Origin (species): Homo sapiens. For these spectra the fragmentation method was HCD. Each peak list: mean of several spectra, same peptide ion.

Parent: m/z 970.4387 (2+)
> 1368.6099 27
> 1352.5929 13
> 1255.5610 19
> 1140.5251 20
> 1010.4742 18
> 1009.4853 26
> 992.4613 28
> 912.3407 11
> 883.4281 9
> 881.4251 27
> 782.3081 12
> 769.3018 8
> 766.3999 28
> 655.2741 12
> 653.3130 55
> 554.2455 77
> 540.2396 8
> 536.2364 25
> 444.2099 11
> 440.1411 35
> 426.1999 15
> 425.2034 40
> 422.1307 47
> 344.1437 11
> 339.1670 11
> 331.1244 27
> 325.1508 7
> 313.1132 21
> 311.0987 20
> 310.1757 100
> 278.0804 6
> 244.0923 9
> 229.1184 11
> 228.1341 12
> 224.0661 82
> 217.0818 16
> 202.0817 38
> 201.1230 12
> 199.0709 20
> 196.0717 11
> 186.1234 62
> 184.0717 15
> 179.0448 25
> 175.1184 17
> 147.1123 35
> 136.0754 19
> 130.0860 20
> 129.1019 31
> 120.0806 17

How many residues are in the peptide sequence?
It contains 16 residues.

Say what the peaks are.
| m/z | ion |
|---|---|
| 147.1123 | y1 |
| 310.1757 | y2 |
| 425.2034 | y3 |
| 554.2455 | y4 |
| 653.3130 | y5 |
| 766.3999 | y6 |
| 881.4251 | y7 |
| 1009.4853 | y8 |
| 1140.5251 | y9 |
| 1368.6099 | y11 |
| 129.1019 | y1-H2O |
| 130.0860 | y1-NH3 |
| 536.2364 | y4-H2O |
| 992.4613 | y8-NH3 |
| 313.1132 | b3-NH3 |
| 184.0717 | int. NS-H2O |
| 199.0709 | int. SE-H2O |
| 201.1230 | int. DL-CO |
| 202.0817 | int. NS |
| 217.0818 | int. SE |
| 228.1341 | int. LN |
| 229.1184 | int. DL |
| 244.0923 | int. QD |
| 331.1244 | int. NSE |
| 344.1437 | int. VED |
| 444.2099 | int. NSEL |
| 136.0754 | imm Y |
| 426.1999 | y3 iso1 |
| 1010.4742 | y8 iso1 |

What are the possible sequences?
* QNSELNNMQDLVEDYK [confident]

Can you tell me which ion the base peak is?
m/z 310.1757 represents y2, namely the last 2 residues (YK), charge 1+.

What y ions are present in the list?
y1, y2, y3, y4, y5, y6, y7, y8, y9 and y11.

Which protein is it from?
Keratin, type II cytoskeletal 2 epidermal (KRT2, P35908), residues 250 to 265.

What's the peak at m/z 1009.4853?
m/z 1009.4853 = y8; the last 8 residues (QDLVEDYK), charge 1+.